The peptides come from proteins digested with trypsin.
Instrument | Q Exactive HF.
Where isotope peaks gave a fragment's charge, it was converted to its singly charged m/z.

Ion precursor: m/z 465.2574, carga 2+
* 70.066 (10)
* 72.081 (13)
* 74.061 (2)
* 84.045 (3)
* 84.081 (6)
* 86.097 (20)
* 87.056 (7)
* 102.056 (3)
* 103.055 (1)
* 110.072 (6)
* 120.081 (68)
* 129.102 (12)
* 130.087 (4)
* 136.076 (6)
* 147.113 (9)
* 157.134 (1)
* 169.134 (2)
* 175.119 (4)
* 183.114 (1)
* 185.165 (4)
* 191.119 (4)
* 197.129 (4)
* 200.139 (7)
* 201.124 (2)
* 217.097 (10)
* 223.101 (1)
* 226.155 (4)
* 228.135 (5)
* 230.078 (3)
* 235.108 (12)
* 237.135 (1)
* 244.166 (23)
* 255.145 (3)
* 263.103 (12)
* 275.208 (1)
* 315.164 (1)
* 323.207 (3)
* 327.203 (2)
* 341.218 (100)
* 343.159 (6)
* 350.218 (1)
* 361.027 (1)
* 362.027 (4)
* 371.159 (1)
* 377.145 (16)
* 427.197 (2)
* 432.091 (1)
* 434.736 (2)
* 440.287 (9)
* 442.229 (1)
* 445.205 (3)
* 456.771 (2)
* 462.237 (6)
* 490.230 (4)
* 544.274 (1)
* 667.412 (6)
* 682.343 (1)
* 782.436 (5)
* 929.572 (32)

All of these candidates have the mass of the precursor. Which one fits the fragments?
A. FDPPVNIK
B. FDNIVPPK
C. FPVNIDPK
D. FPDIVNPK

FDNIVPPK, choice B.

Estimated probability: 0.99
Assignments:
ion	m/z
y1	147.113
y2	244.166
y3	341.218
y4	440.287
y6	667.412
y7	782.436
b2	263.103
b3	377.145
b4	490.230
y1-H2O	129.102
y1-NH3	130.087
y2-H2O	226.155
y3-H2O	323.207
a2	235.108
a4	462.237
internal-VP-CO	169.134
internal-VP	197.129
internal-NI-CO	200.139
internal-NI	228.135
internal-DN	230.078
internal-NIV	327.203
internal-DNI	343.159
internal-DNIV	442.229
imm. P	70.066
imm. V	72.081
imm. K-NH3	84.081
imm. L/I	86.097
imm. N	87.056
imm. F	120.081